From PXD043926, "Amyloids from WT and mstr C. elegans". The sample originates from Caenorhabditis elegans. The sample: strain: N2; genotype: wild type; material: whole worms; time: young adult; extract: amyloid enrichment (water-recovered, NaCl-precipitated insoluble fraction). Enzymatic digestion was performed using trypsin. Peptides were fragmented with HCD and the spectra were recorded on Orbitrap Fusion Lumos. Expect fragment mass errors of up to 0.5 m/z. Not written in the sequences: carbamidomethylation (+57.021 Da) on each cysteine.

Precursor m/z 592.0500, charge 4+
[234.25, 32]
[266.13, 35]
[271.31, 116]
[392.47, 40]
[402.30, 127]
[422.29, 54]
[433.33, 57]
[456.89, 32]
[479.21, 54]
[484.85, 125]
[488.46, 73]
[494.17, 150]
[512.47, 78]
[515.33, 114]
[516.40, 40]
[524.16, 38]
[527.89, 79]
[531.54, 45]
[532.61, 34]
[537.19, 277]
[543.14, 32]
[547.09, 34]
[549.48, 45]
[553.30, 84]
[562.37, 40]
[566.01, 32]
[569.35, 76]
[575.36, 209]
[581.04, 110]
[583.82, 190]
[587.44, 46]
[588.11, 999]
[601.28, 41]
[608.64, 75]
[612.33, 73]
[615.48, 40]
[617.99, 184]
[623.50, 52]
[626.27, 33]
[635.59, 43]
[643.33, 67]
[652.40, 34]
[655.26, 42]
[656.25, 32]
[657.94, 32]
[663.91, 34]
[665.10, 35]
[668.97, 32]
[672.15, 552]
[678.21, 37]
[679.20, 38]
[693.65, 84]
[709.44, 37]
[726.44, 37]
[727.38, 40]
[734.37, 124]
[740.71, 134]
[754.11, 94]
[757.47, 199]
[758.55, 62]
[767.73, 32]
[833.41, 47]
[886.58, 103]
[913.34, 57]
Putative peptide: LRRDLEEANMNHENQLGGLR (confidence 99%)
Mods: none | Molecular formula: C96H161N35O33S | Theoretical neutral mass: 2364.1717 Da | Precursor mass error: -0.3 ppm | Explained intensity: 41% | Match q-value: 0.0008 | Source protein: Myosin-4 (unc-54, P02566) | Residues: 1183-1202 | Precursor neutral mass: 2364.171 Da
Peak assignments:
- b4^2+ or y2-17, 271.31
- y4, 402.30
- b12^3+, 494.17
- y5, 515.33
- y5 M+1, 516.40
- b13^3+, 537.19
- b14^3+, 575.36
- b15^3+, 617.99
- y6, 643.33
- b11^2+, 672.15
- b18^3+ or y18-18^3+, 693.65
- y13^2+, 727.38
- b12^2+, 740.71
- y7, 757.47
- y7 M+1, 758.55
- y8, 886.58